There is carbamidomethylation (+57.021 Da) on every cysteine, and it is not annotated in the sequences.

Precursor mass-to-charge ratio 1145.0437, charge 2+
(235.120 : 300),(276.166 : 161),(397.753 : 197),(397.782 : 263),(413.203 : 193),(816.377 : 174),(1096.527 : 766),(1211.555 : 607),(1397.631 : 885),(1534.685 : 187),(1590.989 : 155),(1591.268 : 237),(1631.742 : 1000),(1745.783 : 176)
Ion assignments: y2 +TR 276.166, y9 1096.527, y10 +D 1211.555, y11 +W 1397.631, y12 +H 1534.685, y13 +P 1631.742, y13++ 816.377, y14 +N 1745.783, b4-H2O 413.203, PH internal 235.120
Peptide call: ELSTLNPHWDGETLYQETR
P(correct): 90%
Mods: none; Monoisotopic mass: 2288.0709 Da; Share of listed intensity explained: 84%; Protein's organism: Rattus norvegicus

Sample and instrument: Organism(s): Rattus norvegicus. Proteins were subjected to digestion with trypsin.